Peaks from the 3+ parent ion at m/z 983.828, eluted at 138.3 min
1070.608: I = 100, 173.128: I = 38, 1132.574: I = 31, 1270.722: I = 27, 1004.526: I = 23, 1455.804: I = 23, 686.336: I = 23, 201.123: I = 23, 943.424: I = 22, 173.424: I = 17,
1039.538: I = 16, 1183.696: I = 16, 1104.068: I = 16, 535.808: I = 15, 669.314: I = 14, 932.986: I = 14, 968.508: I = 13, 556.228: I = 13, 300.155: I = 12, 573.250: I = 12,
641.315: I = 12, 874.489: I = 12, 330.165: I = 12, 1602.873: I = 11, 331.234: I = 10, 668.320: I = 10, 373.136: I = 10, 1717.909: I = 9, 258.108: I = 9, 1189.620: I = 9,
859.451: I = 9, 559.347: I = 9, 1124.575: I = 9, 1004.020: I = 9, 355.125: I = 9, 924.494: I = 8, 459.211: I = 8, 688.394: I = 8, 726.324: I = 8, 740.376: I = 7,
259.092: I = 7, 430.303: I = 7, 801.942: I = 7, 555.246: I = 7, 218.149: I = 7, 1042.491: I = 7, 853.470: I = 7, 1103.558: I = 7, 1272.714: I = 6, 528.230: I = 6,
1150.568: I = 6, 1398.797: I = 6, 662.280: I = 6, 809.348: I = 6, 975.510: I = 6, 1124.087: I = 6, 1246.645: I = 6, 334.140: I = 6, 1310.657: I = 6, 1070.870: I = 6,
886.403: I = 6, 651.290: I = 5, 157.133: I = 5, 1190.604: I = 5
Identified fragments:
  218.149 y2
  331.234 y3
  430.303 y4
  559.347 y5
  688.394 y6
  874.489 y7
  1070.608 y9
  535.808 y9²⁺
  1183.696 y10
  1270.722 y11
  1398.797 y12
  1455.804 y13
  1602.873 y14
  801.942 y14²⁺
  1717.909 y15
  859.451 y15²⁺
  932.986 y16²⁺
  968.508 y17²⁺
  1004.020 y18²⁺
  1039.538 y19²⁺
  1104.068 y20²⁺
  1132.574 y21²⁺
  1310.657 y24²⁺
  201.123 b2
  330.165 b3
  459.211 b4
  573.250 b5
  686.336 b6
  943.424 b9
  555.246 b5-H2O
  556.228 b5-NH3
  668.320 b6-H2O
  669.314 b6-NH3
  726.324 b7-NH3
  173.128 a2
  258.108 GEA internal
  259.092 EE internal
  300.155 LGE internal
  334.140 AFD internal
  355.125 EEN-H2O internal
  373.136 EEN internal
  641.315 PVK(cm)EE internal
Interpretation: SLEENLGEAAAFDFGQSLPVK(cm)EEVLAK
Reliability: likely, 75%
Observed mass: 2948.462 Da

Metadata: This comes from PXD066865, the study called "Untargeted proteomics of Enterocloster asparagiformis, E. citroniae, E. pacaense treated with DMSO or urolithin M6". Sample details: material: cell lysate; treatment: vehicle (DMSO); time: 4 h. Proteins were subjected to digestion with trypsin. Instrument: Orbitrap Fusion.